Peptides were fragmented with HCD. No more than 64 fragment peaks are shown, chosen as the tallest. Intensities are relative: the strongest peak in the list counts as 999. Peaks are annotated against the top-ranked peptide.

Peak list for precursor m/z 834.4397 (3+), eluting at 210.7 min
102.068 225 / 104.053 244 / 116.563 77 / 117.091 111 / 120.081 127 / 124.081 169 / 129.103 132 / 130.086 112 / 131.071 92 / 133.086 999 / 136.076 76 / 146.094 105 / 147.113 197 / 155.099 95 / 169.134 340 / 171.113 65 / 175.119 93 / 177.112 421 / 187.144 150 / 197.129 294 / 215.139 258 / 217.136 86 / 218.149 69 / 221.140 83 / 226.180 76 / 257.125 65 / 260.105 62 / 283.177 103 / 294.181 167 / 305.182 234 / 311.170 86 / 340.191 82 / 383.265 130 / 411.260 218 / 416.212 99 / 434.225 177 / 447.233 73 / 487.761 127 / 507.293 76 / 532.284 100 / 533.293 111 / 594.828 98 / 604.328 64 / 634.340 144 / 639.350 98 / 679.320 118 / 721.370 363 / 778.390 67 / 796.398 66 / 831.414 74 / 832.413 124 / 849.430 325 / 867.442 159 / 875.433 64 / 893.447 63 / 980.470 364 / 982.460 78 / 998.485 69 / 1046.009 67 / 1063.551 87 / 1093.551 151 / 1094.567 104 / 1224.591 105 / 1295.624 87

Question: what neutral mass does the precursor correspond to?
The m/z less the proton mass (1.00728), all multiplied by 3, is 2500.297 Da.

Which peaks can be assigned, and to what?
147.113,y(1) +K
218.149,y(2) +A
305.182,y(3) +S
434.225,y(4) +E
533.293,y(5) +V
634.340,y(6) +T
721.370,y(7) +S
849.430,y(8) +Q
980.470,y(9) +M
1093.551,y(10) +L
1224.591,y(11) +M
1295.624,y(12) +A
1046.009,y(21)(2+)
215.139,b(2) +IT
411.260,b(4) +PV
129.103,y(1)-H2O
130.086,y(1)-NH3
416.212,y(4)-H2O
831.414,y(8)-H2O
832.413,y(8)-NH3
197.129,b(2)-H2O
294.181,b(3)-H2O
187.144,a(2)
383.265,a(4)
171.113,VA internal
260.105,MQ internal
311.170,VPGG internal
507.293,PVPGGV internal
104.053,Imm-M

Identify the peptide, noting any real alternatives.
1. ITPVPGGVGPMTVAMLMQSTVESAK (confidence 90%)

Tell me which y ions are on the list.
y1, y2, y3, y4, y5, y6, y7, y8, y9, y10, y11, y12 and y21.

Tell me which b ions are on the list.
b2 and b4.

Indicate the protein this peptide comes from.
C-1-tetrahydrofolate synthase, cytoplasmic (MTHFD1, P11586), residues 268 to 292.

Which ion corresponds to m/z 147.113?
The ion at m/z 147.113 is y(1), corresponding to the last residue (K), charge 1+.